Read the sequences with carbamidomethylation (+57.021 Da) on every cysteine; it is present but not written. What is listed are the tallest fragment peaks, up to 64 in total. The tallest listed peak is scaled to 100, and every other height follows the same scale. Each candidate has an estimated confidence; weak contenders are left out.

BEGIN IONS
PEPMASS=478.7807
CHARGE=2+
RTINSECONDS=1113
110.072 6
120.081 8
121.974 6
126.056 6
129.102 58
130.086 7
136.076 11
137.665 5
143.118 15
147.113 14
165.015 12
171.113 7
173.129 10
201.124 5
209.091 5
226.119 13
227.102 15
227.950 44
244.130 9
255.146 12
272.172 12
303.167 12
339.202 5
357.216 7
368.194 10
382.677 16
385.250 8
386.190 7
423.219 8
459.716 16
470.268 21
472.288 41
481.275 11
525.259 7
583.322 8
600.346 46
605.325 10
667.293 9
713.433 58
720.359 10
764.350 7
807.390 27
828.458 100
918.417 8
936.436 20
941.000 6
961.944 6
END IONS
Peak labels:
272.172	y2 +PR
472.288	y4 +SL
600.346	y5 +Q
713.433	y6 +I
828.458	y7 +D
244.130	b2 +KD
357.216	b3 +I
255.146	y2-NH3
583.322	y5-NH3
226.119	b2-H2O
227.102	b2-NH3
339.202	b3-H2O
470.268	precursor-NH3²⁺
173.129	int SL-CO
201.124	int SL
Candidates, best first:
1. KDIQSLPR [near certain]
Calculated monoisotopic mass: 955.5451 Da
Precursor error: +1.8 ppm
Intensity explained: 47%
Backbone bonds with an ion: 5 of 7
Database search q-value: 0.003
Cleavage: one end was not made by the enzyme
Stretches of unproven order: S5-L6, P7-R8

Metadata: Species listed for the study: Mus musculus and Heterocephalus glaber. Sample conditions: extract: in-gel tryptic digest. Protease: trypsin. Instrument and fragmentation method: Orbitrap Exploris 480, HCD.